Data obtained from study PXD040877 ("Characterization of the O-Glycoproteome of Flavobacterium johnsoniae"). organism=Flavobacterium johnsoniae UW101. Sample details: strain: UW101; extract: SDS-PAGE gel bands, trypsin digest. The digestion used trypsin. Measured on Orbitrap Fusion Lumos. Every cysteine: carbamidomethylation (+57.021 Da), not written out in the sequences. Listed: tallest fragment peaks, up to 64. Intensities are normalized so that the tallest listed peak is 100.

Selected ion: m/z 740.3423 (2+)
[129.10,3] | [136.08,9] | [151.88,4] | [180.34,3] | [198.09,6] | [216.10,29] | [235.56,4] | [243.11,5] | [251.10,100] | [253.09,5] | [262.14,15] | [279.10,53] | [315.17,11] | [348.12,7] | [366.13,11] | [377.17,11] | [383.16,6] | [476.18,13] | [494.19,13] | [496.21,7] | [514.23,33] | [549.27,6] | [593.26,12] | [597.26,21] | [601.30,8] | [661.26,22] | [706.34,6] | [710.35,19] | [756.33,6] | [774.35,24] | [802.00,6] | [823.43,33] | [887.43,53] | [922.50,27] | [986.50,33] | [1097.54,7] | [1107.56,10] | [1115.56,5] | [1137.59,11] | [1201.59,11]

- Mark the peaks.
  251.10 -> a2, 279.10 -> b2, 887.43 -> y7, 986.50 -> y8, 514.23 -> y4, 823.43 -> y7-64, 216.10 -> int SQ, 922.50 -> y8-64, 774.35 -> y6, 661.26 -> y5, 597.26 -> y5-64, 710.35 -> y6-64, 262.14 -> y2, 494.19 -> b4, 476.18 -> b4-18, 593.26 -> b5, 377.17 -> y3, 366.13 -> b3, 1137.59 -> y10-64, 315.17 -> int SQV, 1201.59 -> y10, 136.08 -> imm(Y), 601.30 -> y10^2, 1097.54 -> y9-17, 496.21 -> y4-18, 348.12 -> b3-18, 706.34 -> b6, 198.09 -> int SQ-18, 756.33 -> y6-18, 253.09 -> int HD, 129.10 -> y1-18

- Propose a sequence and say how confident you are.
  DYSQVLIM[Oxidation]HDDK
ID confidence: 99%

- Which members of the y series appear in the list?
  y2, y3, y4, y5, y6, y7, y8 and y10.